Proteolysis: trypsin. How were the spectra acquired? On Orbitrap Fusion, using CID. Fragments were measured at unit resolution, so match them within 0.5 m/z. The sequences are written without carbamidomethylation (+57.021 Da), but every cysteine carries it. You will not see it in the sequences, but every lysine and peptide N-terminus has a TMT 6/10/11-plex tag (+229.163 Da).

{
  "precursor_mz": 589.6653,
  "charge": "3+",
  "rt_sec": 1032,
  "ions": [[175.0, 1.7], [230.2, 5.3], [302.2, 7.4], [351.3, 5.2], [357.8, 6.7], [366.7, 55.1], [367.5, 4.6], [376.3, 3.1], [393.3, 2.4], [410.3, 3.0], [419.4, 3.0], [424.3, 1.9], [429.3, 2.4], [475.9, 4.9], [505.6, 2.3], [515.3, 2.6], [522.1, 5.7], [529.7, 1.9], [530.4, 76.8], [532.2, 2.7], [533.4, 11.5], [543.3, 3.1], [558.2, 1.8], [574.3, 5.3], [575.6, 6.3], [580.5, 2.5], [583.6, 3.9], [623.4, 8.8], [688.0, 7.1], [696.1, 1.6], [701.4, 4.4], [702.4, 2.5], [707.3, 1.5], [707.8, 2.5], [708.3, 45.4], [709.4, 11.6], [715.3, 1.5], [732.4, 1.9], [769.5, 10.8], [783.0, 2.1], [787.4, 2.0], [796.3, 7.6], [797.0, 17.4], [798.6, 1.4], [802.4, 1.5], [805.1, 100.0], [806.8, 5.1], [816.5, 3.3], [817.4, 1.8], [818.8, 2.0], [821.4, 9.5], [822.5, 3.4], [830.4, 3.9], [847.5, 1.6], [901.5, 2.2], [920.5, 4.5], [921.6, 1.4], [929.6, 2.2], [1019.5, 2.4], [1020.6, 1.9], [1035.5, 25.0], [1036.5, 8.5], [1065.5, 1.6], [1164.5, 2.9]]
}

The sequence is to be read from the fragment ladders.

Charge 3+ and m/z 589.6653 put the neutral mass of the precursor at 1765.974 Da.

y series read C-terminus first; origin at water plus a proton (19.018):
y1 175.0: +156.0 = R
y ion 732.4: +557.4 = a gap, left open
y ion 847.5: +115.1 = D
What is left from the last y ion to MH+: 919.5 = a gap, left open

b series, read from the N-terminus, beginning at a proton (1.007):
b1 393.3: +392.3 = Y with the terminal +229.16
b2 522.1: +128.8 = E
b ion 708.3: +186.2 = a gap that may be W, or A + D, or E + G, or S + V (this step gives no order)
b ion 821.4: +113.1 = L/I
b ion 920.5: +99.1 = V
b ion 1035.5: +115.0 = D
b ion 1164.5: +129.0 = E
Between the last b ion and the whole peptide (MH+ - H2O): 584.5 = a gap, left open

From b 1164.5, y 175.0 and the neutral mass: 428.5 = a gap that may be A + K(+229.16) (this step gives no order)

Sequence with mass gaps: YE<gap 186.2>LVDE<gap 428.5>R. Any L could be I.

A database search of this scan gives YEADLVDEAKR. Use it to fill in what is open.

AD weighs 186.064, for the gap of 186.2.
AK(+229.16) weighs 428.295, for the gap of 428.5.
Its calculated mass is 1765.962 Da, and the precursor gives 1765.974.

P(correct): 99%
Fragment ions:
y1 175.0
y3(2+) 302.2
y4(2+) 366.7
b1 393.3
b2 522.1
y7(2+) 530.4
y9(2+) 623.4
y10(2+) 688.0
b4 708.3
b4 13C 709.4
y4 732.4
b10(2+) 797.0
b5 821.4
b5 13C 822.5
y5-17 830.4
y5 847.5
b6 920.5
b6 13C 921.6
b7 1035.5
b7 13C 1036.5
b8 1164.5